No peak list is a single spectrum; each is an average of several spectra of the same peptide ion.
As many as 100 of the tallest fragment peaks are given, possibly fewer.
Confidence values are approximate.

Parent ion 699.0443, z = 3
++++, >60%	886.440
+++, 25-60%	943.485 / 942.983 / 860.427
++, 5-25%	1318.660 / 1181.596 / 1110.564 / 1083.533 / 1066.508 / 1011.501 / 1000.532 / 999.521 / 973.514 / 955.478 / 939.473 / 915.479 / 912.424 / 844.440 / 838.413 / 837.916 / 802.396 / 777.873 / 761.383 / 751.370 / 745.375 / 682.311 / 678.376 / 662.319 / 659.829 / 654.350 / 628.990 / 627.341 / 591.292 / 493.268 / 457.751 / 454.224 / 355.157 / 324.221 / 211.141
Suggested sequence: PILPDAAVHAVVEEHALDAK, very strong, 99%
Monoisotopic mass: 2094.1110 Da; Explained intensity: 62%; Bonds covered: 12 of 19; Order taken from the database: D5-A7, H15-D18, A19-K20
Peaks accounted for: 654.350: y6, 912.424: y8, 1011.501: y9, 1110.564: y10, 1181.596: y11, 591.292: y11^2+, 1318.660: y12, 659.829: y12^2+, 837.916: y16^2+, 886.440: y17^2+, 942.983: y18^2+, 628.990: y18^3+, 999.521: y19^2+, 211.141: b2, 324.221: b3, 678.376: b7, 457.751: b9^2+, 493.268: b10^2+, 939.473: b18^2+, 355.157: int(PDAA), 454.224: int(PDAAV), 838.413: y16^2+ isotope, 943.485: y18^2+ isotope

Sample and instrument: Origin (species): Zea mays. For these spectra the fragmentation method was CID.